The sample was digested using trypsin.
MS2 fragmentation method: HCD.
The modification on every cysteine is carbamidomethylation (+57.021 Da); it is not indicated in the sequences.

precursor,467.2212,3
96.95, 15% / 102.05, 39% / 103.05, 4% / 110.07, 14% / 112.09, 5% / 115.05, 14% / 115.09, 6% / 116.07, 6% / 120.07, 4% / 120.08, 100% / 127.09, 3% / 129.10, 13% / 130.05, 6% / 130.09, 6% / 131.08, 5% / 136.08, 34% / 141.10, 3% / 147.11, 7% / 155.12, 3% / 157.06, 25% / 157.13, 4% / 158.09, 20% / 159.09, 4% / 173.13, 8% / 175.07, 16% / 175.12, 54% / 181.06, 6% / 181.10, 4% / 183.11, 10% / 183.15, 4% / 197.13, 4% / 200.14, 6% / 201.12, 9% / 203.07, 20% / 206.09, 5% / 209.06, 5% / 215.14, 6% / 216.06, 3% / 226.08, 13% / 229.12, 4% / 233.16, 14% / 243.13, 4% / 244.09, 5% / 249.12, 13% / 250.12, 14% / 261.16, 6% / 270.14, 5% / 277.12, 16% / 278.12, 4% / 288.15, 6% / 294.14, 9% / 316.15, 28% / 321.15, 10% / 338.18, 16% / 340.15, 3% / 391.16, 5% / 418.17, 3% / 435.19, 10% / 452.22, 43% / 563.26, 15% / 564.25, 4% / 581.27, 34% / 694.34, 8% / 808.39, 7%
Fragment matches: y1 = 175.12; y2 = 338.18; y3 = 452.22; y4 = 581.27; y5 = 694.34; y6 = 808.39; b2 = 203.07; b3 = 316.15; y1-NH3 = 158.09; y2-NH3 = 321.15; y3-NH3 = 435.19; y4-H2O = 563.26; a2 = 175.07; a3 = 288.15; internal-DL-CO = 201.12; internal-LQ[+0.9840]-CO = 215.14; internal-DL = 229.12; internal-LF-CO = 233.16; internal-LQ[+0.9840] = 243.13; internal-FE-CO = 249.12; internal-LF = 261.16; internal-FE = 277.12; internal-FEN = 391.16; immonium E = 102.05; immonium R-NH3 = 112.09; immonium F = 120.08; immonium Y = 136.08
Top candidate: SDLFENLQ[+0.9840]NYR (confidence 0.98)
PTMs: deamidation on Q8
Precursor error: +0.2 ppm
Measured neutral mass: 1398.642 Da
Order not fixed by the main ion series: S1-D2, F4-E5